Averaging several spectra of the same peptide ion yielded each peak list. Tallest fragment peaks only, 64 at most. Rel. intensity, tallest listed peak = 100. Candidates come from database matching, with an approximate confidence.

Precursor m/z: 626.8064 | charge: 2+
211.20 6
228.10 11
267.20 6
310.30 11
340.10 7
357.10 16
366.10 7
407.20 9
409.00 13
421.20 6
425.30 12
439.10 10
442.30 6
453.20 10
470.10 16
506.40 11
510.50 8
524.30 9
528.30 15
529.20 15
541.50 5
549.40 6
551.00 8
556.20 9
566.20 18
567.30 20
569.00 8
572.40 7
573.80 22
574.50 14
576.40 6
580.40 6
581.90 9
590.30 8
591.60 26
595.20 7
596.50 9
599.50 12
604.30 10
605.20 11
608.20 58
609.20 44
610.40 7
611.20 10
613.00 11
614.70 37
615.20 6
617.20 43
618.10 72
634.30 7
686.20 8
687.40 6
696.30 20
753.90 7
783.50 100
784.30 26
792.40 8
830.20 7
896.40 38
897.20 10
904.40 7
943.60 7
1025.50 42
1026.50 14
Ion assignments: y2 +YK 310.30 | y3 +E 439.10 | y4 +Q 567.30 | y5 +E 696.30 | y6 +S 783.50 | y7 +I 896.40 | y8 +E 1025.50 | b2 +LN 228.10 | b3 +E 357.10 | b4 +I 470.10 | b6 +SE 686.20 | y3-H2O 421.20 | b2-NH3 211.20 | b3-NH3 340.10 | b4-NH3 453.20 | a4 442.30 | precursor-H2O++ 618.10 | y8 13C 1026.50
Candidate peptides:
  LNEISEQEYK	99%
PTMs: none
Chemical formula: C54H85N13O21
Monoisotopic mass: 1251.5983 Da
Explained intensity: 41%
Protein's organism: Schizosaccharomyces pombe

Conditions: The sample was taken from Schizosaccharomyces pombe. For these spectra the fragmentation method was CID. Fragment tolerance: 0.5 m/z.